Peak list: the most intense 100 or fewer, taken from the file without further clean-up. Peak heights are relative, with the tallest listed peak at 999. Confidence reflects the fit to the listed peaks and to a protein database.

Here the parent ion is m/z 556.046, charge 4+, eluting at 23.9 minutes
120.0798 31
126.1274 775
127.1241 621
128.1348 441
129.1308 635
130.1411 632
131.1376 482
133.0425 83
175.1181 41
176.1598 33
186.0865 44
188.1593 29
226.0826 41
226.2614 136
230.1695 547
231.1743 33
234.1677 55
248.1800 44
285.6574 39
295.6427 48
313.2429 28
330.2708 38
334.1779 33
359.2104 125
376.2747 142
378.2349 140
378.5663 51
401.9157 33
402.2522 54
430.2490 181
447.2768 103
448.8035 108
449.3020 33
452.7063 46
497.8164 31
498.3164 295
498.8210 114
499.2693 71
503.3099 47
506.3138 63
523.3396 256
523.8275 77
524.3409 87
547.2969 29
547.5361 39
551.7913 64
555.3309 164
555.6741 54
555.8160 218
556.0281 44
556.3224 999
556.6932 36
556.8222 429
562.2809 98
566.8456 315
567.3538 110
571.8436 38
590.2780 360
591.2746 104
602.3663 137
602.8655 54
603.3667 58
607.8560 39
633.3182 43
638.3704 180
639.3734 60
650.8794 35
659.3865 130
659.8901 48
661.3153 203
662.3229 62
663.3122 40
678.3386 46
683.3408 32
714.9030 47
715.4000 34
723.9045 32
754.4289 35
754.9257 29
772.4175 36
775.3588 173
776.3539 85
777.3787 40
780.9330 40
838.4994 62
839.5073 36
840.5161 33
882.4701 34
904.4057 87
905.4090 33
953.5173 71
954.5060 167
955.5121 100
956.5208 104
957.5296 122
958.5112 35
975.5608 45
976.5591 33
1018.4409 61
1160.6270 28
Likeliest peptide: [TMT6plex]-EAC[Carbamidomethyl]ANENAHK[TMT6plex]DFK[TMT6plex]
Match probability: 0.99
Formula: C87[13C]12H156N23[15N]3O29S; Calculated monoisotopic mass: 2220.1566 Da; Matched intensity: 64%; Backbone bonds with an ion: 12 of 12; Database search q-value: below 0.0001; Protein's organism: Homo sapiens; Order not fixed by the main ion series: none
Peak annotations:
reporter ion: 126.1274
reporter ion: 129.1308
reporter ion: 130.1411
reporter ion: 127.1241
whole tag: 230.1695
reporter ion: 131.1376
reporter ion: 128.1348
b3: 590.2780
y5++: 566.8456
y4++: 498.3164
y2: 523.3396
b4: 661.3153
b2: 430.2490
y3: 638.3704
b5: 775.3588
y1: 376.2747
y5+++: 378.2349
y6++: 602.3663
y7++: 659.3865
b1: 359.2104
y4++ isotope: 498.8210
a3: 562.2809
b6: 904.4057
y2 isotope: 524.3409
C(cam) immonium: 133.0425
precursor-NH3++++: 551.7913
y2-NH3: 506.3138
b4 isotope: 662.3229
b7: 1018.4409
y3 isotope: 639.3734
y6++ 2nd isotope: 603.3667
y6++ isotope: 602.8655
a2: 402.2522
y5+++ isotope: 378.5663
y7++ isotope: 659.8901
y8-H2O++: 714.9030
internal AN: 186.0865
a4: 633.3182
y9++: 780.9330
y9-NH3++: 772.4175
y7-NH3++: 650.8794
y8-H2O++ isotope: 715.4000
whole tag isotope: 231.1743
b6 isotope: 905.4090
y6+++: 401.9157
y8++: 723.9045
F immonium: 120.0798

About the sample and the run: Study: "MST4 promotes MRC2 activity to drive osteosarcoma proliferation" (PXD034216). The sample was obtained from Homo sapiens. The sample: strain: SaOS-2; material: osteosarcoma cells; tmt mix: MST4 overexpression and empty vector control, three replicates each. Protease for the digest: trypsin. Spectra from Orbitrap Fusion, fragmentation method HCD.